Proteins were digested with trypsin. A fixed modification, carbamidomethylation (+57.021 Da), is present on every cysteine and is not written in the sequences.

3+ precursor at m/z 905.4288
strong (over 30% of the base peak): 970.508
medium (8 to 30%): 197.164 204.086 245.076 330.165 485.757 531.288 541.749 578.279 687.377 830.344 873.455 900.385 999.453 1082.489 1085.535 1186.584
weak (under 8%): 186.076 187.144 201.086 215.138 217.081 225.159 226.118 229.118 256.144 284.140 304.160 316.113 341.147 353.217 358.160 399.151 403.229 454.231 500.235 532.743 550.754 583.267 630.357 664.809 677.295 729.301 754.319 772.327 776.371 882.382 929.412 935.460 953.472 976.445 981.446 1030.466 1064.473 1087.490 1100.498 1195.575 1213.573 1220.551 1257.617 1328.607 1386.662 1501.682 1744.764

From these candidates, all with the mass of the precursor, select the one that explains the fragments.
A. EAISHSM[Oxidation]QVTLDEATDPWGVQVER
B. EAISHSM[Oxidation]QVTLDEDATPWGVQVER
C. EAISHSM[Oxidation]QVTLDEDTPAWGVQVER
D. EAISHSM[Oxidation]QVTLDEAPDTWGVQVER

EAISHSM[Oxidation]QVTLDEATDPWGVQVER (A). In terms of matched b and y ions, the counts are 24 for A, 22 for B, 19 for C and 20 for D.

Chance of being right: 99%
Fragment assignments:
  970.508 y8
  687.377 y6
  999.453 b9
  1085.535 y9
  1186.584 y10
  485.757 y8 2+
  531.288 y4
  873.455 y7
  245.076 int DE
  900.385 b8
  330.165 int TLD
  1082.489 b10-H2O
  541.749 b10-H2O 2+
  1257.617 y11
  1100.498 b10
  256.144 int PW-CO
  882.382 b8-H2O
  1328.607 b12
  981.446 b9-H2O
  304.160 y2
  316.113 int DEA
  187.144 int TL-CO
  1213.573 b11
  201.086 b2
  403.229 y3
  550.754 b10 2+
  284.140 int PW
  1195.575 b11-H2O
  630.357 y5
  1501.682 y13
  215.138 int TL
  935.460 b9-CH4SO
  953.472 y8-NH3
  772.327 b7
  754.319 b7-H2O
  229.118 int LD
  664.809 b12 2+
  217.081 int TD
  1386.662 y12
  1744.764 b16
  358.160 int LDE
  500.235 b9 2+